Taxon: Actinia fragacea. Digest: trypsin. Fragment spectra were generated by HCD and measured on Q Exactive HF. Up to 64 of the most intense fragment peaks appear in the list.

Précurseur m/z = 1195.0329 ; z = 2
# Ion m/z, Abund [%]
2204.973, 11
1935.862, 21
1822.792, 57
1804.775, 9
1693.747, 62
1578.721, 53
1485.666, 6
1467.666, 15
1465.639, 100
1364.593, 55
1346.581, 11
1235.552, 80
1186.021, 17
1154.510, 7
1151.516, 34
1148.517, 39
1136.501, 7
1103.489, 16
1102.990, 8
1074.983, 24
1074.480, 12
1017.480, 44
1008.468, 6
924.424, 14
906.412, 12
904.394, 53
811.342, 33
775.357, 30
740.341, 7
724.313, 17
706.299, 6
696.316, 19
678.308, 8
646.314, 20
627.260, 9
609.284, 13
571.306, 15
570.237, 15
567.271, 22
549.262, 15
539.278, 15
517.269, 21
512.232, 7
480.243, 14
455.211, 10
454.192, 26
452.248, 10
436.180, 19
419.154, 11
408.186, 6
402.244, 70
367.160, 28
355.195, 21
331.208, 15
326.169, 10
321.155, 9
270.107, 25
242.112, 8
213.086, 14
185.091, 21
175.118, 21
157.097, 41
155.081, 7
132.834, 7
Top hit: SPGPDIEDLTESMIEEEDAGVR
ID confidence: 0.99
Modified residues: none
Chemical formula: C98H157N25O42S
Precursor error: -5.3 ppm
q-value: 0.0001
From protein: Rootletin-like isoform X1 (LOC116290534, A0A6P8HCS5)
Position in protein: 517-538
Precursor neutral mass: 2388.051 Da
Stretches of unproven order: P4-D5, G20-V21
Explained peaks: y1 = 175.118, y3 = 331.208, y4 = 402.244, y5 = 517.269, y6 = 646.314, y7 = 775.357, y8 = 904.394, y9 = 1017.480, y10 = 1148.517, y11 = 1235.552, y12 = 1364.593, y13 = 1465.639, y14 = 1578.721, y15 = 1693.747, y16 = 1822.792, y17 = 1935.862, y19++ = 1074.480, y20 = 2204.973, y20++ = 1102.990, y21++ = 1151.516, b2 = 185.091, b3 = 242.112, b5 = 454.192, b6 = 567.271, b7 = 696.316, b8 = 811.342, b9 = 924.424, b11 = 1154.510, b14 = 1485.666, y12-H2O = 1346.581, y13-H2O++ = 724.313, y16-H2O = 1804.775, b4-H2O = 321.155, b5-H2O = 436.180, b6-H2O = 549.262, b7-H2O = 678.308, b9-H2O = 906.412, b11-H2O = 1136.501, b14-H2O = 1467.666, a2 = 157.097, a6 = 539.278, parent-H2O++ = 1186.021, int(PG) = 155.081, int(PD) = 213.086, int(GPD) = 270.107, int(PDI) = 326.169, int(PGPD) = 367.160, int(PDIE) = 455.211, int(PGPDI) = 480.243, int(PDIED) = 570.237, int(PGPDIE) = 609.284, y19++ 13C = 1074.983, y20++ 13C = 1103.489